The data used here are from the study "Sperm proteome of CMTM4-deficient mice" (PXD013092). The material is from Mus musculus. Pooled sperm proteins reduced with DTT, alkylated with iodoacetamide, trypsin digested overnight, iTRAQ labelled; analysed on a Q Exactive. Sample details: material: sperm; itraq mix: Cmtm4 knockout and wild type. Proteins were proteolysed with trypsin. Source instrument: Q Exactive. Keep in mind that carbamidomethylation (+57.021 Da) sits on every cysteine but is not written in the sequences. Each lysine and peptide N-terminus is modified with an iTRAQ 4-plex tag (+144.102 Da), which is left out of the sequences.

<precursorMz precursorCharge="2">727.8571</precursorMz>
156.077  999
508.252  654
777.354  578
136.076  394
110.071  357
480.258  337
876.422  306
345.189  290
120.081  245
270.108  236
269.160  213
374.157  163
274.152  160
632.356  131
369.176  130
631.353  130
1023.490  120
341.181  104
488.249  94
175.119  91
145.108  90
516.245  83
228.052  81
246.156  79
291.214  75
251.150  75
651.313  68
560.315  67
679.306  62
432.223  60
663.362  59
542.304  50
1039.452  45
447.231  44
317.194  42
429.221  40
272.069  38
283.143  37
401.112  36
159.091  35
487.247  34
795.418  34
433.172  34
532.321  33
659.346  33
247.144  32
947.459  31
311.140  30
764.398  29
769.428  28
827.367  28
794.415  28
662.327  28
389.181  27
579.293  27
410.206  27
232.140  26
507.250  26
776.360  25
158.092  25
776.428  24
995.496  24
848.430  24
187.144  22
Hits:
#1 EAYPGDVFYLH 99%
Calculated mass: 1453.7000 Da; Bonds covered: 9 of 10; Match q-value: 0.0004; Measured neutral mass: 1453.700 Da
Annotated peaks:
156.077  999 <y1>
508.252  654 <b3>
777.354  578 <b6>
136.076  394 <immonium Y>
110.071  357 <immonium H>
480.258  337 <a3>
876.422  306 <b7>
345.189  290 <b2>
120.081  245 <immonium F>
270.108  236 <int PGD>
269.160  213 <y2>
374.157  163 <unassigned>
274.152  160 <b1>
632.356  131 <unassigned>
369.176  130 <int PGDV>
631.353  130 <unassigned>
1023.490  120 <b8>
341.181  104 <unassigned>
488.249  94 <unassigned>
175.119  91 <unassigned>
145.108  90 <tag ion>
516.245  83 <int PGDVF>
228.052  81 <unassigned>
246.156  79 <a1>
291.214  75 <unassigned>
251.150  75 <y2-H2O>
651.313  68 <unassigned>
560.315  67 <unassigned>
679.306  62 <int PGDVFY>
432.223  60 <y3>
663.362  59 <unassigned>
542.304  50 <unassigned>
1039.452  45 <unassigned>
447.231  44 <unassigned>
317.194  42 <a2>
429.221  40 <unassigned>
272.069  38 <unassigned>
283.143  37 <int FY-CO>
401.112  36 <unassigned>
159.091  35 <unassigned>
487.247  34 <unassigned>
795.418  34 <unassigned>
433.172  34 <int YPGD>
532.321  33 <unassigned>
659.346  33 <unassigned>
247.144  32 <int VF>
947.459  31 <y8>
311.140  30 <int FY>
764.398  29 <unassigned>
769.428  28 <unassigned>
827.367  28 <unassigned>
794.415  28 <unassigned>
662.327  28 <b5>
389.181  27 <int AYPG>
579.293  27 <y4>
410.206  27 <int VFY>
232.140  26 <unassigned>
507.250  26 <unassigned>
776.360  25 <unassigned>
158.092  25 <unassigned>
776.428  24 <unassigned>
995.496  24 <a8>
848.430  24 <a7>
187.144  22 <unassigned>